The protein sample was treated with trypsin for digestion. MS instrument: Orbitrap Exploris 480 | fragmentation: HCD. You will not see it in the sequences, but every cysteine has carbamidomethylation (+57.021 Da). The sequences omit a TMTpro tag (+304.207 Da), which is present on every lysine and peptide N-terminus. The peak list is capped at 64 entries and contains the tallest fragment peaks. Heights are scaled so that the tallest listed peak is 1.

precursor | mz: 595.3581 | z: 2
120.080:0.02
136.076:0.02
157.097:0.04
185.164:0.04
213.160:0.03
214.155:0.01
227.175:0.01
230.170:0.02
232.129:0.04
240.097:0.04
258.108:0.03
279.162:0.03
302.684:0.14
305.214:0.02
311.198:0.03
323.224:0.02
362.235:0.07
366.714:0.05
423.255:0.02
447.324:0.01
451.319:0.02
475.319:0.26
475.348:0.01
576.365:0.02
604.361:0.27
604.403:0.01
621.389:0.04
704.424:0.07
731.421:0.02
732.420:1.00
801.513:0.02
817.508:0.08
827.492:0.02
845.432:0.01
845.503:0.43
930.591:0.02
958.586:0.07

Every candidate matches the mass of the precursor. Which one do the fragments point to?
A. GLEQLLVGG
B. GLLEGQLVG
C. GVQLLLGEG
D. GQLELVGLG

A, i.e. GLEQLLVGG. For the b and y ions, the match counts are 7 for A, 2 for B, 1 for C and 3 for D.

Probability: 99%
Annotation: y3 232.129 | b1 362.235 | b2 475.319 | b3 604.361 | b4 732.420 | b5 845.503 | b6 958.586 | b5-H2O 827.492 | a2 447.324 | a3 576.365 | a4 704.424 | a5 817.508 | a6 930.591 | VG internal 157.097 | LV-CO internal 185.164 | LV internal 213.160 | LL internal 227.175 | EQ-H2O internal 240.097 | EQ internal 258.108 | cleaved tag 305.214